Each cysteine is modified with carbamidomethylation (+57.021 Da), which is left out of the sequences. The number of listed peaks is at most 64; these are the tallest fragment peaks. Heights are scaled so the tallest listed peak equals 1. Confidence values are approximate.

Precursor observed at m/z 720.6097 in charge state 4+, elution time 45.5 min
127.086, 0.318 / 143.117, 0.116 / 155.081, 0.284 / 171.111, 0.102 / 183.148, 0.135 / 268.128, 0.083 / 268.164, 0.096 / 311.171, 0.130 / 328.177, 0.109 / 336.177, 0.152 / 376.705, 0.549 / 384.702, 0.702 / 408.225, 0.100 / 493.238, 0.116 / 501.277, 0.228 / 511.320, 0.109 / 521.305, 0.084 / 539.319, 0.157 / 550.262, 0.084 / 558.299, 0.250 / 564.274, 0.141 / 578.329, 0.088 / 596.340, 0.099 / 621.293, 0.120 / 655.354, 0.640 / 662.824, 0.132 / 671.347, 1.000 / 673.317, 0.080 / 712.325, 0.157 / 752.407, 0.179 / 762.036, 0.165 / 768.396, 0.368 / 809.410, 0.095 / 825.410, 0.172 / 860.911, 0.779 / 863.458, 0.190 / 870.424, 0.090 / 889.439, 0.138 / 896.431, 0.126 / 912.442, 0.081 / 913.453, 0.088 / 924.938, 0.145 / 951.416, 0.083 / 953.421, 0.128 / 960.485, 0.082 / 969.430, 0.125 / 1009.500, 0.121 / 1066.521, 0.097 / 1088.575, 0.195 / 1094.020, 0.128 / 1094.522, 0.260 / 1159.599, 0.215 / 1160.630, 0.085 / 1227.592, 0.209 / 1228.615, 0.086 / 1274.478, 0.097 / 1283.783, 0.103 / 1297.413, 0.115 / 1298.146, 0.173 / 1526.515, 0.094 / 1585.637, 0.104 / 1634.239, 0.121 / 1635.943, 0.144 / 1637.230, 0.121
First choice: GLTGPIGPP[Oxidation]GPAGAPGDKGEAGPSGPP[Oxidation]GPTGAR, 0.65; else GLTGPIGPP[Oxidation]GPAGAPGDKGEAGPSGP[Oxidation]PGPTGAR, 0.05; else another sequence or form, 0.30
The doubt is over which residue is modified.
Annotated peaks (first sequence):
| m/z | ion |
|---|---|
| 501.277 | y5 |
| 558.299 | y6 |
| 671.347 | y7 |
| 336.177 | y7++ |
| 768.396 | y8 |
| 384.702 | y8++ |
| 825.410 | y9 |
| 912.442 | y10 |
| 1009.500 | y11 |
| 1066.521 | y12 |
| 860.911 | y19++ |
| 896.431 | y20++ |
| 924.938 | y21++ |
| 1094.020 | y25++ |
| 762.036 | y26+++ |
| 1227.592 | y28++ |
| 171.111 | b2 |
| 539.319 | b6 |
| 596.340 | b7 |
| 863.458 | b10 |
| 1088.575 | b13 |
| 1159.599 | b14 |
| 311.171 | b4-H2O |
| 408.225 | b5-H2O |
| 521.305 | b6-H2O |
| 578.329 | b7-H2O |
| 143.117 | a2 |
| 511.320 | a6 |
| 127.086 | int GP-CO |
| 155.081 | int GP |
| 268.128 | int GPP[Oxidation] |
| 268.164 | int GPI |
| 493.238 | int PP[Oxidation]GPAG |
| 913.453 | y10 M+1 |
| 1094.522 | y25++ M+1 |

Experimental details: Digestion protease: trypsin. Acquisition instrument: LTQ Orbitrap Velos.